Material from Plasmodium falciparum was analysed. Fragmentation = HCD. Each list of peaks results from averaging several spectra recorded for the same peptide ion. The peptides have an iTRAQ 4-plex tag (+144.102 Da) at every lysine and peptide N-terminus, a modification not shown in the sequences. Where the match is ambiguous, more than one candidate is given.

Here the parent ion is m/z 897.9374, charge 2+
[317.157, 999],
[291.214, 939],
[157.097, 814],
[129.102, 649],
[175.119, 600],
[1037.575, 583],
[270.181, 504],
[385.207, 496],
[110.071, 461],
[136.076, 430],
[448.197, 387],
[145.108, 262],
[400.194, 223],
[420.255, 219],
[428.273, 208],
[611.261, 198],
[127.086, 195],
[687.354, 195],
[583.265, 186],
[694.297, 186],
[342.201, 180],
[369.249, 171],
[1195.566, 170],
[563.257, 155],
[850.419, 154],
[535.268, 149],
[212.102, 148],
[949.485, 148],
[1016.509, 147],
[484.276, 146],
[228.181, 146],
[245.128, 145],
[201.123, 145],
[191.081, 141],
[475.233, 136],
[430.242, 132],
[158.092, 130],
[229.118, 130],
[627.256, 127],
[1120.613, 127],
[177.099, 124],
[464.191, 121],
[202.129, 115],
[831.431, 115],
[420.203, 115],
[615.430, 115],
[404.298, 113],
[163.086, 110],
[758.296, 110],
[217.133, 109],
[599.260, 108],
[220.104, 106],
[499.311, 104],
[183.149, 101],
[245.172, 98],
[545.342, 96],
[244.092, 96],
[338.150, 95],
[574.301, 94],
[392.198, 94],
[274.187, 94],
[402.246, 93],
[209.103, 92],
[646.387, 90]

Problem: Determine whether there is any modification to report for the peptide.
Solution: Affirmative: oxidation on M5.

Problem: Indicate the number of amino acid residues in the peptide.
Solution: The peptide is 14 residues long.

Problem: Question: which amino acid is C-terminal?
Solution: That is arginine (R).

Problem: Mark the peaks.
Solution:
175.119 → y1 +R
545.342 → y5
646.387 → y6 +T
1037.575 → y9 +PFF
202.129 → b1 +G
317.157 → b2 +D
448.197 → b3 +M
611.261 → b4 +Y
758.296 → b5 +M[Oxidation]
158.092 → y1-NH3
1120.613 → y10-CH4SO
694.297 → b5-CH4SO
420.203 → a3
583.265 → a4
270.181 → VLG internal
392.198 → PFF internal
136.076 → imm. Y
145.108 → intact tag

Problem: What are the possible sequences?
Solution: GDMYM[Oxidation]PFFTVLGTR, strong or GDM[Oxidation]YMPFFTVLGTR, very weak
Positional isomers that this scan does not fully resolve.

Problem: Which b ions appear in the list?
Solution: b1, b2, b3, b4 and b5.